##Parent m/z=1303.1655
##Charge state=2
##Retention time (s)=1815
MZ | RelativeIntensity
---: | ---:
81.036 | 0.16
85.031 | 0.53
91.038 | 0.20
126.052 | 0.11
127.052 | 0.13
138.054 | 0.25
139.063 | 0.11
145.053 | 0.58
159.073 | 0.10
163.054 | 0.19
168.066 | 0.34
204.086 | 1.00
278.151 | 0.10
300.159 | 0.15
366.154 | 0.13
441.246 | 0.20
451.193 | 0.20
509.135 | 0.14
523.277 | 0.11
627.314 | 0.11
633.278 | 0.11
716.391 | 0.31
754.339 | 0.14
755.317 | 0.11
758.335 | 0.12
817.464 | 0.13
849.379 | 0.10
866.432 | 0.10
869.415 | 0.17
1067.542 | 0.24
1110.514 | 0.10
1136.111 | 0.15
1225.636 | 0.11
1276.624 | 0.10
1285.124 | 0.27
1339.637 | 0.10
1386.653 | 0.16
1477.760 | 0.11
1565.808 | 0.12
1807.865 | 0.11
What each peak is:
y(2) 278.151
internal-DIA 300.159
b(5) 441.246
y(6) 716.391
y(7) 817.464
b(9) 869.415
y(9) 1067.542
b(12)-H2O 1110.514
b(13) 1225.636
y(13) 1477.760
y(17) 1807.865
Top candidate: GGVNIEDIAATSPEAISYTPIDIMK
How sure: 0.90
Modified residues: none; Chemical formula: C114H185N27O40S; Monoisotopic mass: 2604.2993 Da; Matched intensity: 22%; Bonds covered: 9 of 24; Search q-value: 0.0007; Source protein: Succinate--CoA ligase [ADP-forming] subunit beta, mitochondrial (LOC551958, A0A7M7R874); Protein positions: 170-194; Species: Apis mellifera; Order not fixed by the main ion series: G1-I5, E6-I8, A10-S12, E14-I16, S17-Y18, P20-I23, M24-K25

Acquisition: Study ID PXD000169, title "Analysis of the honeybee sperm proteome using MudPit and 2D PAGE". Taxon: Apis mellifera. Sample details: material: sperm; time: adult male, 2-3 weeks after emergence; method: MudPIT, strong cation exchange then C18, Agilent QTOF. The protease used was trypsin.